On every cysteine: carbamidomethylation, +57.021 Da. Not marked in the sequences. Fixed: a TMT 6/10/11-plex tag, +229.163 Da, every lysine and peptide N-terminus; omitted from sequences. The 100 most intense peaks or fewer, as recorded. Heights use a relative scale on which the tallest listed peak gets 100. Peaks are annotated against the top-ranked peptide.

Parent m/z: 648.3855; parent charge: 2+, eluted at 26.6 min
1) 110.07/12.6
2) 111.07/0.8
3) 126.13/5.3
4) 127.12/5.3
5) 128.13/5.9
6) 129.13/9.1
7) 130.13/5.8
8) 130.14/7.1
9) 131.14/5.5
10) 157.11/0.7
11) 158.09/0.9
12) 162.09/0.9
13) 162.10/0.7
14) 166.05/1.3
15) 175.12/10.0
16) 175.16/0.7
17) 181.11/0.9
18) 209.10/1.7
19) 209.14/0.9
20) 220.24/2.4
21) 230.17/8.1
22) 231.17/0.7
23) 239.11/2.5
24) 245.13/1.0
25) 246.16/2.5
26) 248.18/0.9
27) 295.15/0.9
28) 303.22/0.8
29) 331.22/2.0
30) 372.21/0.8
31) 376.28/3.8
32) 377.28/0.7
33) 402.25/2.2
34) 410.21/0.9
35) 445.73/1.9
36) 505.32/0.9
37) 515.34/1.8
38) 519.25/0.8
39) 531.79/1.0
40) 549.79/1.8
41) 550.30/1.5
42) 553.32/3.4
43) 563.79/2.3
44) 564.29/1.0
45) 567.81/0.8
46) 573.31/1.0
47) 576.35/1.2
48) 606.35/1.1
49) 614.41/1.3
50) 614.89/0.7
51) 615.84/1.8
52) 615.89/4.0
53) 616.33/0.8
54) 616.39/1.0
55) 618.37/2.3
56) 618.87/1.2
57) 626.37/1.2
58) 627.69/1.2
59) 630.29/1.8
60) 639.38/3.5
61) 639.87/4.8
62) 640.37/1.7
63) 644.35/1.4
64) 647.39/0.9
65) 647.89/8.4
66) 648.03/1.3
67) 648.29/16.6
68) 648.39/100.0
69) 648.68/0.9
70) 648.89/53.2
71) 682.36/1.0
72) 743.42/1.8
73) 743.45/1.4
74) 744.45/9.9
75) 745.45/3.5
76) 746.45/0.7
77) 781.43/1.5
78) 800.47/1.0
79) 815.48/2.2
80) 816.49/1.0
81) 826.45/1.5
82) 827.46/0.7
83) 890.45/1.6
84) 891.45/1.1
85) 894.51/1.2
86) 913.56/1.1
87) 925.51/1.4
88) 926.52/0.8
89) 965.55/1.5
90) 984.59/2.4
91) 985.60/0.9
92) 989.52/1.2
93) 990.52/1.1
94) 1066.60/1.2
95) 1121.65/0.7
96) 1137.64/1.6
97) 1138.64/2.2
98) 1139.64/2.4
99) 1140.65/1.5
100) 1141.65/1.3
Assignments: y1 175.12 | y5 553.32 | y6 682.36 | y7 781.43 | y8 894.51 | y9 965.55 | b1 331.22 | b2 402.25 | b3 515.34 | b4 614.41 | b5 743.45 | b6 800.47 | b7 913.56 | b8 984.59 | b9 1121.65 | y1-H2O 157.11 | y1-NH3 158.09 | y2-NH3 295.15 | a1 303.22 | parent-H2O++ 639.38 | parent-NH3++ 639.87 | parent++ 648.39 | immonium H 110.07 | intact tag 230.17 | reporter ion 126.13 | reporter ion 127.12 | reporter ion 128.13 | reporter ion 129.13 | reporter ion 130.13 | reporter ion 130.14 | reporter ion 131.14 | immonium H M+1 111.07 | intact tag M+1 231.17 | parent-NH3++ M+1 640.37 | parent++ M+1 648.89 | b8 M+1 985.60
Interpretation: TAIVEGLAHR, probability 99%
Calculated monoisotopic mass: 1294.7560 Da | Precursor mass error: +0.3 ppm | Intensity explained: 69% | Cleavages seen: 9 of 9 | Protein match: Chaperone protein ClpB (clpB, A0ABX6NDD3) | Position in protein: 218-227 | Taxon: Oceanidesulfovibrio marinus | Order not fixed by the main ion series: none

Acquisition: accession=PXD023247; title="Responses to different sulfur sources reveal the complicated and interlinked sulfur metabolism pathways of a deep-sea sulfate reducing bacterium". Source species: Oceanidesulfovibrio marinus. Protein digestion was performed with trypsin. MS2 spectra: HCD, acquired on Q Exactive Plus.